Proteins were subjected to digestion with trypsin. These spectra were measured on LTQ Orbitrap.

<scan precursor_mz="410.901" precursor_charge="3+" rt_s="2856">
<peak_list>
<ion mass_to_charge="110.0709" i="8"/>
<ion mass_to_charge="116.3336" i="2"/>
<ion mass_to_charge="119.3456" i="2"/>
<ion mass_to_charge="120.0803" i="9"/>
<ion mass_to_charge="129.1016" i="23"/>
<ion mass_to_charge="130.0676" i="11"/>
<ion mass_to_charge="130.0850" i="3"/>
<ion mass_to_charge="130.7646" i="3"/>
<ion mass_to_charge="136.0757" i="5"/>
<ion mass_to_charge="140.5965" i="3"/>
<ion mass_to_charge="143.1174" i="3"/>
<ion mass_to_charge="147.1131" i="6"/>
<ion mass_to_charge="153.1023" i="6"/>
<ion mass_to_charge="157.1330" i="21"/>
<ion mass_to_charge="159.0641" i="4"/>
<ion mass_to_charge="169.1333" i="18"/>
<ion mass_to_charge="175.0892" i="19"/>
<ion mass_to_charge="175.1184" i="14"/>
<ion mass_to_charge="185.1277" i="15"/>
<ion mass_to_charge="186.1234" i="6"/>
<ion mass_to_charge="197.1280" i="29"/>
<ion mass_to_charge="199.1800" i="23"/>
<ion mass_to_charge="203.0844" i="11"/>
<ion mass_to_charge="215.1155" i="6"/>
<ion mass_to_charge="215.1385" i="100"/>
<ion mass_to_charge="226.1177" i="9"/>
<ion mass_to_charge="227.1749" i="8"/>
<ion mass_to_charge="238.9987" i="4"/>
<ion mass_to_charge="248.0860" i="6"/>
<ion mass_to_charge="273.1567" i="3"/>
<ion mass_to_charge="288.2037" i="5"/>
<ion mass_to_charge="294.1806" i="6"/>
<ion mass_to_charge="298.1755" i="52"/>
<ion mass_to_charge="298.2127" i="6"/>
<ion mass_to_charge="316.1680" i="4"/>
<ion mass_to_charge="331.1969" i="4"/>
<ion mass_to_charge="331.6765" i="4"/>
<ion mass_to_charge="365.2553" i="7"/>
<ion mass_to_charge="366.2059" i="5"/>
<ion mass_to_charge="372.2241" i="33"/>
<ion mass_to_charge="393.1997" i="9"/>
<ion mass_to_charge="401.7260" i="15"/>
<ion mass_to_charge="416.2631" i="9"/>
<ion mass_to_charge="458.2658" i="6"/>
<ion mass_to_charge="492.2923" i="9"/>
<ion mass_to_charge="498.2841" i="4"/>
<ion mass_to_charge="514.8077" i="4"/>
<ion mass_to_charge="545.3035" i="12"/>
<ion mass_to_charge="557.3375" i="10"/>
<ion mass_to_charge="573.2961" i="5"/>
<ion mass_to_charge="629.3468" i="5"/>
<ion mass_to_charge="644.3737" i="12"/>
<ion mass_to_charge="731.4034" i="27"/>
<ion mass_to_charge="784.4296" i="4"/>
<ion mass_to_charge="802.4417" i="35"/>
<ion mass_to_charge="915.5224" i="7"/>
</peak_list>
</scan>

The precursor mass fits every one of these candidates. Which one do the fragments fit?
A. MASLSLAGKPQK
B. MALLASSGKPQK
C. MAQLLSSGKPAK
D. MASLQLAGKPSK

MALLASSGKPQK, candidate B.

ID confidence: 99%
Identified fragments: y1-H2O = 129.1016 | y1-NH3 = 130.0850 | y1 = 147.1131 | a2 = 175.0892 | b2 = 203.0844 | internal SGK = 273.1567 | internal ALL = 298.2127 | b3 = 316.1680 | y7^2+ = 366.2059 | y3 = 372.2241 | y8^2+ = 401.7260 | y9^2+ = 458.2658 | y10^2+ = 514.8077 | y5 = 557.3375 | y6 = 644.3737 | y7 = 731.4034 | y8-H2O = 784.4296 | y8 = 802.4417 | y9 = 915.5224